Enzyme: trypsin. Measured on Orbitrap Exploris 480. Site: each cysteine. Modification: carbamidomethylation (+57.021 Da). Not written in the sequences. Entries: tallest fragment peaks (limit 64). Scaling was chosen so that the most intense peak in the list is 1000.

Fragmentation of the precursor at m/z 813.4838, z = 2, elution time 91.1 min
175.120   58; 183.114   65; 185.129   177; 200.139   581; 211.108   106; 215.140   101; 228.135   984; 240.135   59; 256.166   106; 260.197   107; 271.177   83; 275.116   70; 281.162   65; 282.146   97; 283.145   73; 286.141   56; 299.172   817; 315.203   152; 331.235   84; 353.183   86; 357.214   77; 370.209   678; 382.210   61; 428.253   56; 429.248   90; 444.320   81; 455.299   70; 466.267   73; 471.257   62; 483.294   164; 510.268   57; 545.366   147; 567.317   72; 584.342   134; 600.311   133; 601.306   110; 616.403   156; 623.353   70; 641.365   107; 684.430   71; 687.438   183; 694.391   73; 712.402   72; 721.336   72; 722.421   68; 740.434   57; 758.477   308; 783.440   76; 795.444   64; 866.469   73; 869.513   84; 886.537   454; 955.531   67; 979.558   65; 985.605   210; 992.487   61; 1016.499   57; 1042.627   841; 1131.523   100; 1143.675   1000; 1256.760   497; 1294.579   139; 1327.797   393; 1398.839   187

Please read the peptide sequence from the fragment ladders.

A neutral mass of 1624.953 Da follows from the precursor at m/z 813.4838 with charge 2+.

y series, C-terminal end first, starting from the mass of water plus a proton (19.018):
y2 260.197: +241.179 = a gap consistent with K + L/I
y3 331.235: +71.038 = A
y4 444.320: +113.085 = L/I
y5 545.366: +101.046 = T
y6 616.403: +71.037 = A
y7 687.438: +71.035 = A
y8 758.477: +71.039 = A
y9 886.537: +128.060 = Q
y10 985.605: +99.068 = V
y11 1042.627: +57.022 = G
y12 1143.675: +101.048 = T
y13 1256.760: +113.085 = L/I
y14 1327.797: +71.037 = A
y15 1398.839: +71.042 = A
Step from the last y ion to MH+: 227.12 = a gap consistent with A + R, or L/I + N, or Q + V

b series, read from the N-terminus, starting from a proton (1.007):
b2 228.135: +227.128 = a gap consistent with A + R, or L/I + N, or Q + V
b3 299.172: +71.037 = A
b4 370.209: +71.037 = A
b5 483.294: +113.085 = L/I
b6 584.342: +101.048 = T
b7 641.365: +57.023 = G
b8 740.434: +99.069 = V

So far the sequence reads [227.128 Da]AALTGVQAAATLA[241.179 Da], with masses in place of the unread parts. L is written for L/I.

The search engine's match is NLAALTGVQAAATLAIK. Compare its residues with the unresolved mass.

NL accounts for the 227.128 gap (calc. 227.127).
IK accounts for the 241.179 gap (calc. 241.179).
Its calculated mass is 1624.951 Da, and the precursor gives 1624.953.

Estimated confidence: high
Peak annotations: y2 (260.197); y3 (331.235); y4 (444.320); y5 (545.366); y6 (616.403); y7 (687.438); y8 (758.477); y9 (886.537); y10 (985.605); y11 (1042.627); y12 (1143.675); y13 (1256.760); y14 (1327.797); y15 (1398.839); b2 (228.135); b3 (299.172); b4 (370.209); b5 (483.294); b6 (584.342); b7 (641.365); b8 (740.434); y9-NH3 (869.513); b2-NH3 (211.108); b3-H2O (281.162); b3-NH3 (282.146); b4-NH3 (353.183); b5-NH3 (466.267); b6-NH3 (567.317); b7-H2O (623.353); b8-H2O (722.421); a2 (200.139); a3 (271.177); a5 (455.299); int(LA) (185.129); int(LT) (215.140); int(LAA) (256.166); int(AALT) (357.214)